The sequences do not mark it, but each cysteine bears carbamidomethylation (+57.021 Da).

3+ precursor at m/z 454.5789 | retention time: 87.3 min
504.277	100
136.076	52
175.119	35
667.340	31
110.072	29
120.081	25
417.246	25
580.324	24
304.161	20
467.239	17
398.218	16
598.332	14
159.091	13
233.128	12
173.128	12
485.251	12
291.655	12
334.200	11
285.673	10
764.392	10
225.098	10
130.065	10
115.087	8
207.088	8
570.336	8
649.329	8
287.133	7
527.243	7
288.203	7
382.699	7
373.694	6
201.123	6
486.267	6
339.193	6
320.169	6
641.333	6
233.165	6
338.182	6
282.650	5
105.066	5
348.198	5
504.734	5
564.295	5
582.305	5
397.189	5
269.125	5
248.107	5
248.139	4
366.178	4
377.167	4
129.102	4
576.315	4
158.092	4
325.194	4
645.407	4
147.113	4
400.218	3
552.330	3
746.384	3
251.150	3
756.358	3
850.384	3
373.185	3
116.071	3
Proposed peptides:
1. FIHSLPYSLER [confident]
Molecular formula: C64H96N16O17 | Intensity explained: 74% | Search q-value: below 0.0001 | Protein match: Formyl peptide receptor 2 (Fpr2, O88536) | Location: 313-323 | Precursor neutral mass: 1360.715 Da | Order not fixed by the main ion series: F1-H3
Interpreted peaks: 110.072 -> imm. H | 120.081 -> imm. F | 136.076 -> imm. Y | 158.092 -> y1-NH3 | 173.128 -> int. SL-CO | 175.119 -> y1 | 201.123 -> int. SL | 207.088 -> int. HS-H2O | 225.098 -> int. HS | 233.165 -> a2 | 251.150 -> int. IH | 287.133 -> y2-NH3 | 304.161 -> y2 | 320.169 -> int. IHS-H2O | 338.182 -> int. IHS | 339.193 -> b6-H2O(2+) | 348.198 -> b6(2+) | 373.694 -> y6-H2O(2+) | 382.699 -> y6(2+) | 398.218 -> b3 | 400.218 -> y3-NH3 | 417.246 -> y3 | 467.239 -> b4-H2O | 485.251 -> b4 | 486.267 -> y4-H2O | 504.277 -> y4 | 570.336 -> a5 | 580.324 -> b5-H2O | 598.332 -> b5 | 649.329 -> y5-H2O | 667.340 -> y5 | 746.384 -> y6-H2O | 764.392 -> y6

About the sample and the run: Origin (species): Mus musculus. Sample conditions: genotype: wild type; material: spleen; extract: integral membrane fraction (carbonate-extracted); time: adult. Proteins were digested with trypsin.